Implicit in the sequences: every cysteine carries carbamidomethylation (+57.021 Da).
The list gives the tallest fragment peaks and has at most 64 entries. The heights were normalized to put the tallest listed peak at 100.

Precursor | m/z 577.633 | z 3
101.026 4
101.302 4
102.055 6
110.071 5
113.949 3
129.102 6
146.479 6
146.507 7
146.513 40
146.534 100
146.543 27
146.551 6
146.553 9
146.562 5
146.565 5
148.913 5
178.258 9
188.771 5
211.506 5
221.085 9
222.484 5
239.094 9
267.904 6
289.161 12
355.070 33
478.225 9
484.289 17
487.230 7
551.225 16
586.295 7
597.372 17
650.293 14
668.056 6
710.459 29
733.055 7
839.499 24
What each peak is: 710.459 is b6; 839.499 is b7; 597.372 is b5; 484.289 is b4; 551.225 is y4; 650.293 is y5; 289.161 is y2; 586.295 is y5-CH4SO; 487.230 is y4-CH4SO; 102.055 is imm E
Interpretation: IRVDILENQVM[Oxidation]DNR (99%)
Elemental formula: C71H123N23O25S; Calculated mass: 1729.8781 Da; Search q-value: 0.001; Precursor neutral mass: 1729.877 Da

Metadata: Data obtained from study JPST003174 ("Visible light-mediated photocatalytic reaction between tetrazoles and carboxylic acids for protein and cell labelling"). Recorded for this sample: material: aldolase protein. Peptides were produced with trypsin as the protease. Ion dissociation was performed by HCD.